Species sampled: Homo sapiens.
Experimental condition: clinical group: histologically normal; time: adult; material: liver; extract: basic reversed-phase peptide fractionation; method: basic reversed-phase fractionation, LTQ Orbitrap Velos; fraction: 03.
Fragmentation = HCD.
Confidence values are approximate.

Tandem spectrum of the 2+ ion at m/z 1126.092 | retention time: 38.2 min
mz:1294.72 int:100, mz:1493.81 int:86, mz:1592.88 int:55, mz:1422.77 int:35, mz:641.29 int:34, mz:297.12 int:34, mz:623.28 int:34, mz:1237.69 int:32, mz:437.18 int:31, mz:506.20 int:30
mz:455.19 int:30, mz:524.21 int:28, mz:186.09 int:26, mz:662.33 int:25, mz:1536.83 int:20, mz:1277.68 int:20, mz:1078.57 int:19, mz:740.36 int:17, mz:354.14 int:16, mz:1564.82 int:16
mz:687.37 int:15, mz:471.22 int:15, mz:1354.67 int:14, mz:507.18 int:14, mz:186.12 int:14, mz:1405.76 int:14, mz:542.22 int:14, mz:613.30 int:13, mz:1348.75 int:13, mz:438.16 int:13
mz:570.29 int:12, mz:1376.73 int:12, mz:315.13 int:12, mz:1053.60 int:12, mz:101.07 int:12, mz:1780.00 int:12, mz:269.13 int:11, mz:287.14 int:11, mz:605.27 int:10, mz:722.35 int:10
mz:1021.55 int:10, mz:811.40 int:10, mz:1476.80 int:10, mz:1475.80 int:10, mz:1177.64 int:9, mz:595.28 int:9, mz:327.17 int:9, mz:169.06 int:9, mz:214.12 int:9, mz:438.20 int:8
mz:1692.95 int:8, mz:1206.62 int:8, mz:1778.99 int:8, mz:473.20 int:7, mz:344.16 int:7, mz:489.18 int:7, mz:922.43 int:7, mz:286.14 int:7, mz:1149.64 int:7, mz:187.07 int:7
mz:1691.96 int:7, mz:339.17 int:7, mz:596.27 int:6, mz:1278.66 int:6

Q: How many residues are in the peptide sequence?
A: 23 residues in total.

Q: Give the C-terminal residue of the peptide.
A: Valine [V].

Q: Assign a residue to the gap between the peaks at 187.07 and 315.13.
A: The step is 128.06; glutamine (Q) has residue mass 128.06 and matches it.

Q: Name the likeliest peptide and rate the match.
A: EGQGTSVVAQGPSRPLPSTANVV 99%

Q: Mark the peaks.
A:
* 687.37 = y_7
* 1053.60 = y_10
* 1237.69 = y_12
* 1294.72 = y_13
* 1422.77 = y_14
* 1493.81 = y_15
* 1592.88 = y_16
* 1691.96 = y_17
* 1778.99 = y_18
* 187.07 = b_2
* 315.13 = b_3
* 473.20 = b_5
* 1354.67 = b_14
* 1564.82 = b_16
* 1277.68 = y_13-NH3
* 1405.76 = y_14-NH3
* 1475.80 = y_15-H2O
* 1476.80 = y_15-NH3
* 169.06 = b_2-H2O
* 297.12 = b_3-H2O
* 354.14 = b_4-H2O
* 455.19 = b_5-H2O
* 542.22 = b_6-H2O
* 641.29 = b_7-H2O
* 740.36 = b_8-H2O
* 811.40 = b_9-H2O
* 287.14 = a_3
* 1536.83 = a_16
* 186.09 = int GQ
* 186.12 = int NV-CO
* 214.12 = int NV
* 286.14 = int PST
* 344.16 = int GQGT
* 471.22 = int PSTAN
* 570.29 = int PSTANV
* 101.07 = immonium Q
* 1692.95 = y_17 isotope
* 1780.00 = y_18 isotope